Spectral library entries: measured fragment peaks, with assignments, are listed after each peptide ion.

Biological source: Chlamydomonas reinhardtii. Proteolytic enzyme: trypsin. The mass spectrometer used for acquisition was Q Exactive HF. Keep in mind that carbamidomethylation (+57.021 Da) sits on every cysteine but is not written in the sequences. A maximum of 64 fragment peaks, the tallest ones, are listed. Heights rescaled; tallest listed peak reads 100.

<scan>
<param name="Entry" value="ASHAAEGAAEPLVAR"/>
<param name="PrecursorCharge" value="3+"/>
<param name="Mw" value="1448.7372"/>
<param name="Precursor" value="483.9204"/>
<peaks>
<Peak peak_mz="110.072" rel="4" assignment="H immonium"/>
<Peak peak_mz="129.103" rel="8"/>
<Peak peak_mz="136.076" rel="16"/>
<Peak peak_mz="169.098" rel="7"/>
<Peak peak_mz="175.119" rel="17" assignment="y1+"/>
<Peak peak_mz="178.053" rel="20"/>
<Peak peak_mz="187.108" rel="28"/>
<Peak peak_mz="210.025" rel="30"/>
<Peak peak_mz="234.147" rel="6"/>
<Peak peak_mz="237.123" rel="6"/>
<Peak peak_mz="240.135" rel="24"/>
<Peak peak_mz="252.135" rel="6"/>
<Peak peak_mz="258.109" rel="8" assignment="int(AEG)"/>
<Peak peak_mz="265.120" rel="4"/>
<Peak peak_mz="278.183" rel="10" assignment="y5++"/>
<Peak peak_mz="283.178" rel="5"/>
<Peak peak_mz="296.136" rel="6" assignment="b3+"/>
<Peak peak_mz="311.172" rel="25"/>
<Peak peak_mz="333.215" rel="6"/>
<Peak peak_mz="345.226" rel="15" assignment="y3+"/>
<Peak peak_mz="354.215" rel="7"/>
<Peak peak_mz="367.177" rel="11" assignment="b4+"/>
<Peak peak_mz="382.209" rel="27"/>
<Peak peak_mz="394.209" rel="16"/>
<Peak peak_mz="412.220" rel="16"/>
<Peak peak_mz="421.168" rel="14"/>
<Peak peak_mz="433.746" rel="11" assignment="y9-NH3++"/>
<Peak peak_mz="438.210" rel="9" assignment="b5+"/>
<Peak peak_mz="458.310" rel="17" assignment="y4+"/>
<Peak peak_mz="465.247" rel="47"/>
<Peak peak_mz="469.289" rel="11"/>
<Peak peak_mz="473.259" rel="16"/>
<Peak peak_mz="486.879" rel="8"/>
<Peak peak_mz="492.253" rel="6"/>
<Peak peak_mz="496.280" rel="4"/>
<Peak peak_mz="520.298" rel="6"/>
<Peak peak_mz="529.277" rel="7"/>
<Peak peak_mz="535.243" rel="4"/>
<Peak peak_mz="537.780" rel="10"/>
<Peak peak_mz="540.326" rel="21"/>
<Peak peak_mz="555.362" rel="100" assignment="y5+"/>
<Peak peak_mz="561.335" rel="19"/>
<Peak peak_mz="567.323" rel="6"/>
<Peak peak_mz="583.306" rel="20"/>
<Peak peak_mz="599.364" rel="5"/>
<Peak peak_mz="605.836" rel="13"/>
<Peak peak_mz="607.319" rel="12"/>
<Peak peak_mz="609.349" rel="19"/>
<Peak peak_mz="619.313" rel="31"/>
<Peak peak_mz="624.271" rel="27" assignment="b7+"/>
<Peak peak_mz="627.354" rel="10"/>
<Peak peak_mz="631.321" rel="9"/>
<Peak peak_mz="638.351" rel="7"/>
<Peak peak_mz="640.377" rel="12"/>
<Peak peak_mz="658.389" rel="68"/>
<Peak peak_mz="667.316" rel="7" assignment="a8+"/>
<Peak peak_mz="669.833" rel="31"/>
<Peak peak_mz="676.334" rel="13"/>
<Peak peak_mz="695.312" rel="45" assignment="b8+"/>
<Peak peak_mz="747.395" rel="9"/>
<Peak peak_mz="753.382" rel="43"/>
<Peak peak_mz="760.400" rel="16"/>
<Peak peak_mz="766.346" rel="16" assignment="b9+"/>
<Peak peak_mz="769.433" rel="40"/>
</peaks>
</scan>
Certainty: 99%

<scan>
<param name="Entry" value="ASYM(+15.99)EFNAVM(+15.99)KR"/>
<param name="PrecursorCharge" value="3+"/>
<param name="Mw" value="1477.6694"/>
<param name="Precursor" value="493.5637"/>
<peaks>
<Peak peak_mz="102.055" rel="4" assignment="E immonium"/>
<Peak peak_mz="110.072" rel="6"/>
<Peak peak_mz="111.056" rel="4"/>
<Peak peak_mz="120.081" rel="19" assignment="F immonium"/>
<Peak peak_mz="129.102" rel="15"/>
<Peak peak_mz="131.081" rel="7" assignment="a2+"/>
<Peak peak_mz="136.076" rel="37" assignment="Y immonium"/>
<Peak peak_mz="147.113" rel="7"/>
<Peak peak_mz="148.087" rel="5"/>
<Peak peak_mz="152.082" rel="4"/>
<Peak peak_mz="158.093" rel="4" assignment="y1-NH3+"/>
<Peak peak_mz="159.078" rel="7" assignment="b2+"/>
<Peak peak_mz="160.043" rel="13"/>
<Peak peak_mz="164.082" rel="5"/>
<Peak peak_mz="166.098" rel="4"/>
<Peak peak_mz="173.129" rel="10"/>
<Peak peak_mz="175.119" rel="27" assignment="y1+"/>
<Peak peak_mz="178.053" rel="38"/>
<Peak peak_mz="185.165" rel="7"/>
<Peak peak_mz="189.089" rel="9"/>
<Peak peak_mz="201.124" rel="7"/>
<Peak peak_mz="210.025" rel="100"/>
<Peak peak_mz="223.107" rel="21"/>
<Peak peak_mz="230.081" rel="15"/>
<Peak peak_mz="233.165" rel="5"/>
<Peak peak_mz="252.036" rel="12"/>
<Peak peak_mz="277.086" rel="8"/>
<Peak peak_mz="303.214" rel="9" assignment="y2+"/>
<Peak peak_mz="304.131" rel="9" assignment="b3-H2O+"/>
<Peak peak_mz="309.116" rel="5"/>
<Peak peak_mz="311.107" rel="8"/>
<Peak peak_mz="329.192" rel="4"/>
<Peak peak_mz="386.251" rel="24" assignment="y3-CH4SO+"/>
<Peak peak_mz="389.172" rel="4"/>
<Peak peak_mz="409.235" rel="5"/>
<Peak peak_mz="424.159" rel="6"/>
<Peak peak_mz="433.214" rel="7"/>
<Peak peak_mz="446.214" rel="7"/>
<Peak peak_mz="450.249" rel="37" assignment="y3+"/>
<Peak peak_mz="458.246" rel="7"/>
<Peak peak_mz="462.719" rel="6"/>
<Peak peak_mz="467.228" rel="5"/>
<Peak peak_mz="469.232" rel="7"/>
<Peak peak_mz="475.253" rel="18"/>
<Peak peak_mz="483.726" rel="6"/>
<Peak peak_mz="485.326" rel="9"/>
<Peak peak_mz="506.223" rel="8"/>
<Peak peak_mz="515.280" rel="11"/>
<Peak peak_mz="539.265" rel="14"/>
<Peak peak_mz="543.292" rel="7"/>
<Peak peak_mz="547.280" rel="53" assignment="y9-CH4SO++"/>
<Peak peak_mz="549.318" rel="30" assignment="y4+"/>
<Peak peak_mz="556.363" rel="18"/>
<Peak peak_mz="579.280" rel="20" assignment="y9++"/>
<Peak peak_mz="581.315" rel="8"/>
<Peak peak_mz="599.344" rel="11"/>
<Peak peak_mz="601.341" rel="12"/>
<Peak peak_mz="620.349" rel="17" assignment="y5+"/>
<Peak peak_mz="670.398" rel="87" assignment="y6-CH4SO+"/>
<Peak peak_mz="729.398" rel="26"/>
<Peak peak_mz="734.399" rel="71" assignment="y6+"/>
<Peak peak_mz="772.434" rel="19"/>
<Peak peak_mz="817.466" rel="39" assignment="y7-CH4SO+"/>
<Peak peak_mz="881.461" rel="26" assignment="y7+"/>
</peaks>
</scan>
Certainty: 99%